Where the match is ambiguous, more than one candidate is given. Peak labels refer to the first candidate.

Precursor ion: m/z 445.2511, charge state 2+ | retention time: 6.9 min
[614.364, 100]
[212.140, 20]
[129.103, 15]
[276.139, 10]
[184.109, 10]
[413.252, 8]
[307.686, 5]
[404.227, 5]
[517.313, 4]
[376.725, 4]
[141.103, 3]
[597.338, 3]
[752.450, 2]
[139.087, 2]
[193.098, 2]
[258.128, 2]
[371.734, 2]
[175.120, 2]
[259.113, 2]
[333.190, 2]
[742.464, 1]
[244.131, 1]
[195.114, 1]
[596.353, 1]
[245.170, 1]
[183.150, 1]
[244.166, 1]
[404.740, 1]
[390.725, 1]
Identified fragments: b2-CH4SO at 212.140, b2-H2O at 258.128, b2-NH3 at 259.113, b2 at 276.139, y6²⁺ at 307.686, y3 at 333.190, y7²⁺ at 371.734, y4 at 404.227, prec-CH4SO²⁺ at 413.252, y5 at 517.313, y6-H2O at 596.353, y6-NH3 at 597.338, y6 at 614.364, y7 at 742.464
Candidate peptides:
* M[Oxidation]KPLAGSR[Methyl] (0.60)
Precursor neutral mass: 888.488 Da

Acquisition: This one is from Desulfofundulus sp. TPOSR. The sample: strain: TPOSR (DSM 110707); genome: GCF_011393055.1; material: cells; treatment: lactate (20 mM) as electron donor; time: mid-exponential phase. Proteolysis: trypsin. Spectra were recorded on Orbitrap Exploris 480 using HCD fragmentation.